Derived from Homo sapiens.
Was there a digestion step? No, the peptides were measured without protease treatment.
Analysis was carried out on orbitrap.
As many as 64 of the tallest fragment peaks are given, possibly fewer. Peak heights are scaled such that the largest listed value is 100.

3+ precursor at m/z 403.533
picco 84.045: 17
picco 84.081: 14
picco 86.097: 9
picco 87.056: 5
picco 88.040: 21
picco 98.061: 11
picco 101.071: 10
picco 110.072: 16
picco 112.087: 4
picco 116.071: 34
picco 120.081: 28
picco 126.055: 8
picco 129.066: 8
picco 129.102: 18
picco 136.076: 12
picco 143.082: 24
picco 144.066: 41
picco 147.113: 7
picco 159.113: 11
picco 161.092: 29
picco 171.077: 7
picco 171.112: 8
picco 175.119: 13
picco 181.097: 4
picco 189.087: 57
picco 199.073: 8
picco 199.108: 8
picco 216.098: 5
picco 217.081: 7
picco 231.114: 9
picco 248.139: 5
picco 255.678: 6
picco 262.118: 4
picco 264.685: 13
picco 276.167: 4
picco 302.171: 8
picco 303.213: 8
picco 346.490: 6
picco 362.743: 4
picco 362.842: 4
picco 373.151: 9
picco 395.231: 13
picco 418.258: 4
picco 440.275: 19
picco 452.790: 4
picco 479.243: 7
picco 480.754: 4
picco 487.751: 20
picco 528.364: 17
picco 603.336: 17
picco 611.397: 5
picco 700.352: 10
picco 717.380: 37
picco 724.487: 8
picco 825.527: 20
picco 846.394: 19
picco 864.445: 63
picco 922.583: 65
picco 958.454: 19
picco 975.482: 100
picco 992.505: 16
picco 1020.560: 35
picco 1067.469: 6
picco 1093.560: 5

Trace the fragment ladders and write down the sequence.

Precursor neutral mass is 1207.577 Da (m/z 403.533, charge state 3+).

The y ions, taken from the C-terminus, build up from water plus a proton (19.018):
y1 147.113: +128.095 = K
y2 303.213: +156.100 = R
y3 440.275: +137.062 = H
y4 603.336: +163.061 = Y
y5 717.380: +114.044 = N
y6 864.445: +147.065 = F
y7 992.505: +128.060 = Q
y8 1093.560: +101.055 = T
What is left from the last y ion to MH+: 115.02 = D

The matched peptide is DTQFNYHRK, calculated mass 1207.573 Da.

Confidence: almost certain
Fragment assignments: immonium Q-NH3 = 84.045, immonium K-NH3 = 84.081, immonium N = 87.056, a1 = 88.040, immonium Q = 101.071, immonium H = 110.072, immonium R-NH3 = 112.087, immonium F = 120.081, y1-H2O = 129.102, immonium Y = 136.076, y1 = 147.113, a2 = 189.087, b2-H2O = 199.073, b2 = 217.081, int FN = 262.118, y4²⁺ = 302.171, y2 = 303.213, y3 = 440.275, y4 = 603.336, y5-NH3 = 700.352, y5 = 717.380, y6 = 864.445, y7-NH3 = 975.482, y7 = 992.505, y8 = 1093.560